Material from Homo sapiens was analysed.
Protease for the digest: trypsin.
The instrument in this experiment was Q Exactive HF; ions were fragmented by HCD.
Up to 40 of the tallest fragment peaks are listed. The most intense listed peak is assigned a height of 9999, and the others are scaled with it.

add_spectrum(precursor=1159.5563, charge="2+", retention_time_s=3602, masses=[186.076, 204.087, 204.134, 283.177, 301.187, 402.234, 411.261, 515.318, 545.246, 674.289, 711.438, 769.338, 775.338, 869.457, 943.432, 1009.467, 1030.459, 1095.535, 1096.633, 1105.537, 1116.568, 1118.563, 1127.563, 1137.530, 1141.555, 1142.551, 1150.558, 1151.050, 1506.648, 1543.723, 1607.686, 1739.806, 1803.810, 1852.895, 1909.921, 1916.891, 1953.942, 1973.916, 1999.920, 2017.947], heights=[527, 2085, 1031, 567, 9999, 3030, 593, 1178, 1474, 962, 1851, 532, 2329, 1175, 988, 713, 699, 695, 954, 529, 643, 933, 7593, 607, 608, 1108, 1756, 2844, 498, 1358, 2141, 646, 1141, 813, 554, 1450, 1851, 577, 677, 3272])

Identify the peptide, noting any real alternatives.
SRWDETPASQM[Oxidation]GGSTPVLTPGK
Chance of being right: 99%

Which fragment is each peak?
204.134 → y(2)
283.177 → y(3)-H2O
301.187 → y(3)
402.234 → y(4)
411.261 → int(TPVL)
515.318 → y(5)
545.246 → b(4)
674.289 → b(5)
711.438 → y(7)
775.338 → b(6)
943.432 → b(8)
1009.467 → b(19)++
1030.459 → b(9)
1127.563 → precursor-CH4SO++
1150.558 → precursor-H2O++
1151.050 → precursor-NH3++
1607.686 → b(15)
1739.806 → b(17)-CH4SO
1803.810 → b(17)
1852.895 → b(18)-CH4SO
1916.891 → b(18)
1953.942 → b(19)-CH4SO
1999.920 → b(19)-H2O
2017.947 → b(19)

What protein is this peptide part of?
Splicing factor 3B subunit 1 (SF3B1, O75533), residues 336 to 357.

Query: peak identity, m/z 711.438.
m/z 711.438 corresponds to y(7), i.e. the last 7 residues (PVLTPGK), charge 1+.

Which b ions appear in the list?
b4, b5, b6, b8, b9, b15, b17, b18 and b19.

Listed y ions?
y2, y3, y4, y5 and y7.